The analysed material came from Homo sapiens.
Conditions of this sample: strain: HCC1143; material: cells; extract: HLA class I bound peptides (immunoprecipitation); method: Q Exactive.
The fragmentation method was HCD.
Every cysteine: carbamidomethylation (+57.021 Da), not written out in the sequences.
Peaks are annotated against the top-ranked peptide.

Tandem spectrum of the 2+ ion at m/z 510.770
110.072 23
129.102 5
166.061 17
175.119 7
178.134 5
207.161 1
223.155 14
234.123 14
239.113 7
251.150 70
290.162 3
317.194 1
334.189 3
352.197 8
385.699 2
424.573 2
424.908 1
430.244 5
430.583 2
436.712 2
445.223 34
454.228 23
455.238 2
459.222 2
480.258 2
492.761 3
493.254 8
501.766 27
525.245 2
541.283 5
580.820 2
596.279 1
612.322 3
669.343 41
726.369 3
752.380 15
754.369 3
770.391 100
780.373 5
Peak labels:
175.119 y1
317.194 y3
541.283 y5
612.322 y6
669.343 y7
770.391 y8
385.699 y8(2+)
454.228 y9(2+)
251.150 b2
352.197 b3
480.258 b5
752.380 y8-H2O
445.223 y9-H2O(2+)
334.189 b3-H2O
223.155 a2
501.766 prec-H2O(2+)
239.113 int(HT)
110.072 imm. H
Best match: LHTGASHAAR
Certainty: 0.99
Molecular formula: C42H69N17O13 | Share of listed intensity explained: 81% | Bond coverage: 7 of 9 | Taxon: Homo sapiens | Measured neutral mass: 1019.525 Da